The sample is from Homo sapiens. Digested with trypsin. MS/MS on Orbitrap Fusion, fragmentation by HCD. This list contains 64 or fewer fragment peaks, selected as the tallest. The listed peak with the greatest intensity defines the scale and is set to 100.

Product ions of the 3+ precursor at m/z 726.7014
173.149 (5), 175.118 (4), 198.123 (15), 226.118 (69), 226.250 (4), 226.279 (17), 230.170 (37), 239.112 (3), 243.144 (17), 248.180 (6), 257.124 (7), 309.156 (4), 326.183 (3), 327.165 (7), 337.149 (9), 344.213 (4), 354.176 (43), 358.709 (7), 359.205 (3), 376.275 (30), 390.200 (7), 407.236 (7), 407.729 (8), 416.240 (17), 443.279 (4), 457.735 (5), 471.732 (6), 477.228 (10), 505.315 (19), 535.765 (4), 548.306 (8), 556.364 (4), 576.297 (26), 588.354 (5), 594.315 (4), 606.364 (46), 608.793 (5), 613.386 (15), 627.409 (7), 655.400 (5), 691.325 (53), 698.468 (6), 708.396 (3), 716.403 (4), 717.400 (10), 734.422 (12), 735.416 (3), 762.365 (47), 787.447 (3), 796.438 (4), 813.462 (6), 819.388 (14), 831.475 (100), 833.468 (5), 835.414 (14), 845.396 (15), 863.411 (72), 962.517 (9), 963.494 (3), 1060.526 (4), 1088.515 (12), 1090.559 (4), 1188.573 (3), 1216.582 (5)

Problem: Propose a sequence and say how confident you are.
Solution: [TMT6plex]-C[Carbamidomethyl]SVN[Deamidated]ATPQQMPQTEK[TMT6plex] (0.99)

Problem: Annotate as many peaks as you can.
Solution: y5 = 831.475 | b6 = 863.411 | internal PQ = 226.118 | b4 = 691.325 | b5 = 762.365 | y3 = 606.364 | internal PQQ = 354.176 | intact tag = 230.170 | y1 = 376.275 | b3 = 576.297 | y2 = 505.315 | y5²⁺ = 416.240 | internal PQ-CO = 198.123 | b6-H2O = 845.396 | a6 = 835.414 | b8 = 1088.515 | y4 = 734.422 | y4-NH3 = 717.400 | b2 = 477.228 | y6 = 962.517 | y5-NH3²⁺ = 407.729 | a3 = 548.306 | b1 = 390.200 | y4-H2O²⁺ = 358.709 | internal TPQ = 327.165 | internal QQ = 257.124 | y5-H2O²⁺ = 407.236 | y5-H2O = 813.462 | b9 = 1216.582 | y3-H2O = 588.354 | internal TPQ-H2O = 309.156 | a8 = 1060.526 | y7 = 1090.559 | y4-H2O = 716.403 | y4-NH3²⁺ = 359.205

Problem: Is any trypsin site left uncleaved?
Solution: There are none.

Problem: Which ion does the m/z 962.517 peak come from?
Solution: The ion at m/z 962.517 is y6, corresponding to the last 6 residues (MPQTEK), charge 1+.